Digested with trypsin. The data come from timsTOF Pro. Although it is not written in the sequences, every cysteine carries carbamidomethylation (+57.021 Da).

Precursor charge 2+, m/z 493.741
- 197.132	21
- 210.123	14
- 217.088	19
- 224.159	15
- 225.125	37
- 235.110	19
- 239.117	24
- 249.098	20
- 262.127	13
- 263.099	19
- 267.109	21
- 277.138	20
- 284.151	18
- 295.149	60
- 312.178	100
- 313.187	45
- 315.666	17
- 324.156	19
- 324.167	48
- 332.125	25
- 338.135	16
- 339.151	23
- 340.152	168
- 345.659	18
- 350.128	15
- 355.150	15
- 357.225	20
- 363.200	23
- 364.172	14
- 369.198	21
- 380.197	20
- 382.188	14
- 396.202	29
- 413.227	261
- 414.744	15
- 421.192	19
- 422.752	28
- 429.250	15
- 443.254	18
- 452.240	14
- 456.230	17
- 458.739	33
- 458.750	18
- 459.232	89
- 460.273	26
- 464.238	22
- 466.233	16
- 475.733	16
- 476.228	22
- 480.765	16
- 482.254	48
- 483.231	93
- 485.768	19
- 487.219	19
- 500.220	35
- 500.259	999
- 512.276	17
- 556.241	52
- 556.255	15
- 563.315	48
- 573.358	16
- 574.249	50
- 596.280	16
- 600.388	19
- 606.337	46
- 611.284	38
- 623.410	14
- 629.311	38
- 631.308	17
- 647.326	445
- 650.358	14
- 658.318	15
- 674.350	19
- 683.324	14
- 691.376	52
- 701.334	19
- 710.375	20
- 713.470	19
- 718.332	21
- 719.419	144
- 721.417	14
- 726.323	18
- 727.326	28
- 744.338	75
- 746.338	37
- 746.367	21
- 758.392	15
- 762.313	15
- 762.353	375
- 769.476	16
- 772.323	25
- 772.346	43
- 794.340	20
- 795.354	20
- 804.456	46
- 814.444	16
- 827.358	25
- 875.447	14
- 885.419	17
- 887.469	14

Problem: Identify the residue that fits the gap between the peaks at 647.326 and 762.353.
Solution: The two peaks differ by 115.027; this matches aspartate (D), residue mass 115.027.

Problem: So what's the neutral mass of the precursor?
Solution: First m/z − 1.00728, then × 2: 985.467 Da.

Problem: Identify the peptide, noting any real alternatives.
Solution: [Glu->pyro-Glu]-ELDFSTHR - 90%

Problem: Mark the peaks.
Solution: 312.178 [y2], 413.227 [y3], 500.259 [y4], 647.326 [y5], 324.167 [y5 2+], 762.353 [y6], 875.447 [y7], 225.125 [b2], 340.152 [b3], 487.219 [b4], 574.249 [b5], 295.149 [y2-NH3], 396.202 [y3-NH3], 482.254 [y4-H2O], 483.231 [y4-NH3], 629.311 [y5-H2O], 744.338 [y6-H2O], 556.241 [b5-H2O], 794.340 [b7-H2O], 235.110 [int FS]

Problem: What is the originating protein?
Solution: RNA cytidine acetyltransferase (EDS130_LOCUS16445, A0A815H058, Adineta ricciae), residues 62 to 69; number of other genes with the same peptide: 7.

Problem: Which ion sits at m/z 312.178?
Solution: m/z 312.178 corresponds to y2, i.e. the last 2 residues (HR), charge 1+.

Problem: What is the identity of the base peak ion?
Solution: For m/z 500.259, the assignment is y4: the last 4 residues (STHR), charge 1+.